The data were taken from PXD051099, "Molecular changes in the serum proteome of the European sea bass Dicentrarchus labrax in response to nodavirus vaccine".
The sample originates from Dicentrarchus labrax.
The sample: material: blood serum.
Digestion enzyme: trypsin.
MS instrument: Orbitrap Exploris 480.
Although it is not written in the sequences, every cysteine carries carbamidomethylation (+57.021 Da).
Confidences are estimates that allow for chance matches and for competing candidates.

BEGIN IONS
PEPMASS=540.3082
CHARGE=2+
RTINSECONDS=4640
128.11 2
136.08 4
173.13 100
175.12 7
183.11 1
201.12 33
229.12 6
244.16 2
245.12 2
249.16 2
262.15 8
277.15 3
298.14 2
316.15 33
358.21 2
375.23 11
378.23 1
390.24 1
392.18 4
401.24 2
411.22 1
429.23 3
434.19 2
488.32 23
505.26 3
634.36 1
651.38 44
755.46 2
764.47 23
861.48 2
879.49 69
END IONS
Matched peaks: y1 (175.12) | y2 (262.15) | y3 (375.23) | y4 (488.32) | y5 (651.38) | y6 (764.47) | y7 (879.49) | b2 (201.12) | b3 (316.15) | b4 (429.23) | y2-NH3 (245.12) | y3-NH3 (358.21) | y5-NH3 (634.36) | y7-H2O (861.48) | b2-H2O (183.11) | b3-H2O (298.14) | b4-H2O (411.22) | a2 (173.13) | a4 (401.24) | internal-LD (229.12) | internal-LY-CO (249.16) | internal-LY (277.15) | internal-LYL (390.24) | internal-DLY (392.18) | internal-LDLY (505.26) | immonium Y (136.08)
Rank 1: SLDLYLLSR, confident
PTMs: none
Chemical formula: C49H82N12O15
Intensity explained: 98%
Backbone bonds with an ion: 7 of 8
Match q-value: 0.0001
Species: Dicentrarchus labrax
Residues the ladder does not order: S1-L2